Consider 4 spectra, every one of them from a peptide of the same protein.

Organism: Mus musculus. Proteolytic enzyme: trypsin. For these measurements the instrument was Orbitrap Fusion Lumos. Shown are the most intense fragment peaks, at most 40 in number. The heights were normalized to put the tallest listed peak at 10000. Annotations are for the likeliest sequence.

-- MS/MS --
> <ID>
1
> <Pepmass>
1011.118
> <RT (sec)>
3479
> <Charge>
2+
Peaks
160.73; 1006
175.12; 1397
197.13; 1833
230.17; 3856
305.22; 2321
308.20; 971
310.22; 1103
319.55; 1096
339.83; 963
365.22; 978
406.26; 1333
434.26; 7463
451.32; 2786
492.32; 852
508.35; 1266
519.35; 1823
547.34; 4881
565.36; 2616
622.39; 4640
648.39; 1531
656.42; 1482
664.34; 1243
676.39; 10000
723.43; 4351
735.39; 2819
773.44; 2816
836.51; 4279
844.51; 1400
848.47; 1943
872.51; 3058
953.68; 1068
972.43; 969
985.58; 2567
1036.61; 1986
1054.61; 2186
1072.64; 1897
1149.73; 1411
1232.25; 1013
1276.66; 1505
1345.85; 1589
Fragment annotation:
y1+ +K(tmtpro): 451.32
y2+ +G: 508.35
y3+ +G: 565.36
y4+ +G: 622.39
y5+ +T: 723.43
y6+ +L: 836.51
y9+ +LSI: 1149.73
y11+ +PV: 1345.85
b1+ +(tmtpro)-E: 434.26
b2+ +I: 547.34
b3+ +E: 676.39
b4+ +P: 773.44
b5+ +V: 872.51
b7+ +LS: 1072.64
b7-H2O+: 1054.61
a1+: 406.26
a2+: 519.35
a3+: 648.39
a5+: 844.51
internal PV: 197.13
internal PVL: 310.22
cleaved tag: 305.22
Sequence: (tmtpro)-EIEPVLSILTGGGK(tmtpro), probability 0.99

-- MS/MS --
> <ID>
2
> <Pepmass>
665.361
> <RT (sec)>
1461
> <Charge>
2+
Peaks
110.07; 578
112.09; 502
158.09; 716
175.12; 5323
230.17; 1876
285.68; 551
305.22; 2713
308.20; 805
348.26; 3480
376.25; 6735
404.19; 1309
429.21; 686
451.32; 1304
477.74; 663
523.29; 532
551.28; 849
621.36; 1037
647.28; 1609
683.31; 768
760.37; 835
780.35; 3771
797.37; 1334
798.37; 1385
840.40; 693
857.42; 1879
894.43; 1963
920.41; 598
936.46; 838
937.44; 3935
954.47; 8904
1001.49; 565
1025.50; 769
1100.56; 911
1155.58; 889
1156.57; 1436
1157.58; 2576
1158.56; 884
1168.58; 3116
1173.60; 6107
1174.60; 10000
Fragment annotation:
y1+ +R: 175.12
y3+ +ND: 404.19
y6+ +GGE: 647.28
y7+ +L: 760.37
y8+ +P: 857.42
y8++: 429.21
y9+ +P: 954.47
y9++: 477.74
b1+ +(tmtpro)-A: 376.25
y1-NH3+: 158.09
y8-NH3+: 840.40
y9-H2O+: 936.46
y9-NH3+: 937.44
a1+: 348.26
internal PPL: 308.20
internal PPLGGE: 551.28
immonium R-NH3: 112.09
cleaved tag: 305.22
Sequence: (tmtpro)-APPLGGENDR, probability 0.99

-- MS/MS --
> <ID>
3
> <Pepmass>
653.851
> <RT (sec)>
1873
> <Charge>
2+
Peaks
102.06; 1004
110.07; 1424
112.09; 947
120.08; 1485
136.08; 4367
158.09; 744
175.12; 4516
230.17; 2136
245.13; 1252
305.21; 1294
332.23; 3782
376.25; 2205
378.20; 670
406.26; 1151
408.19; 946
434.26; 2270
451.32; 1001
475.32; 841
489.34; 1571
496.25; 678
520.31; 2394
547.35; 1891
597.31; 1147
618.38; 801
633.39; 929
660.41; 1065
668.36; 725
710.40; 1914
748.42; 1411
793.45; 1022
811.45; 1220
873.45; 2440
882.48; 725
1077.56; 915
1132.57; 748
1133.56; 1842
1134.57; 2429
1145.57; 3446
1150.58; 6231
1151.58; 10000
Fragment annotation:
y1+ +R: 175.12
y4+ +AYS: 496.25
y5+ +T: 597.31
y7+ +LY: 873.45
b1+ +(tmtpro)-E: 434.26
b2+ +L: 547.35
b3+ +Y: 710.40
b4+ +T: 811.45
b5+ +A: 882.48
b7+ +YS: 1132.57
y1-NH3+: 158.09
y2-NH3+: 245.13
y3-NH3+: 408.19
b4-H2O+: 793.45
a1+: 406.26
internal LYT: 378.20
immonium E: 102.06
immonium R-NH3: 112.09
immonium Y: 136.08
cleaved tag: 305.21
Sequence: (tmtpro)-ELYTAYSR, probability 0.90

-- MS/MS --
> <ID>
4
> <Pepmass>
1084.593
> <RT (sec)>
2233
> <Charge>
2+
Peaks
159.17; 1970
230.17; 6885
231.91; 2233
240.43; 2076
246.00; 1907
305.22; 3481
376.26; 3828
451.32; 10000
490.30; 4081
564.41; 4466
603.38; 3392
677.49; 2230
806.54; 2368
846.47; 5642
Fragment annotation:
y1+ +K(tmtpro): 451.32
y2+ +L: 564.41
y3+ +L: 677.49
y4+ +E: 806.54
b1+ +(tmtpro)-A: 376.26
b2+ +N: 490.30
b3+ +L: 603.38
b5+ +QD: 846.47
cleaved tag: 305.22
Sequence: (tmtpro)-ANLQDSGEQDELLK(tmtpro), probability 0.99

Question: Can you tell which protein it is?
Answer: Nitric oxide synthase 1 (Nos1, Q9Z0J4).

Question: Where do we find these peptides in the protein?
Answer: ANLQDSGEQDELLK (189-202), EIEPVLSILTGGGK (203-216), APPLGGENDR (246-255), ELYTAYSR (1307-1314).

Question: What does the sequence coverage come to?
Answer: The peptides cover 46 of the 1429 residues, i.e. 3%.